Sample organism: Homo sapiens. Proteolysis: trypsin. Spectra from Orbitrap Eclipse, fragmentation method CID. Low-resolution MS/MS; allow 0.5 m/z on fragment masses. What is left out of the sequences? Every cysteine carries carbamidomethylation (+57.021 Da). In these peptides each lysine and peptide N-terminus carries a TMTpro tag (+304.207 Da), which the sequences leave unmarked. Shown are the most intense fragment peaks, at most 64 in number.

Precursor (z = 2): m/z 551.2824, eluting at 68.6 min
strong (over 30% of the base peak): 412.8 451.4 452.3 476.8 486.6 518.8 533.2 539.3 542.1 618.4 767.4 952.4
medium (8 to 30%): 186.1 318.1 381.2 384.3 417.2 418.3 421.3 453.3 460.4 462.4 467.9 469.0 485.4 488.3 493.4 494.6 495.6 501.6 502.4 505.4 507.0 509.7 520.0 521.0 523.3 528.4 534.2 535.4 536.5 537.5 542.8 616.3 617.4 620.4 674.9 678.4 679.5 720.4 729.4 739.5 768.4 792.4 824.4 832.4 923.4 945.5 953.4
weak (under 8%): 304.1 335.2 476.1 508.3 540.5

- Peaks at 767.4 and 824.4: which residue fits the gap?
  The two peaks differ by 57.0; this matches glycine (G), residue mass 57.0.

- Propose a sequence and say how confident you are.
  ISDFGQM
Match confidence: 99%
Competing matches: -

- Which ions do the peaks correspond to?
  335.2 y3
418.3 b1
505.4 b2
620.4 b3
767.4 b4
824.4 b5
952.4 b6
318.1 y3-NH3
542.1 precursor-H2O²⁺
768.4 b4 isotope
953.4 b6 isotope

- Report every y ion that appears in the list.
  y3.

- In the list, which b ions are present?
  b1, b2, b3, b4, b5 and b6.

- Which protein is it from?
  Microtubule-associated protein 2 (MAP2, P11137), residues 1050 to 1056.

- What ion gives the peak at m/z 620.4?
  The ion b3 accounts for m/z 620.4: the first 3 residues (ISD), charge 1+.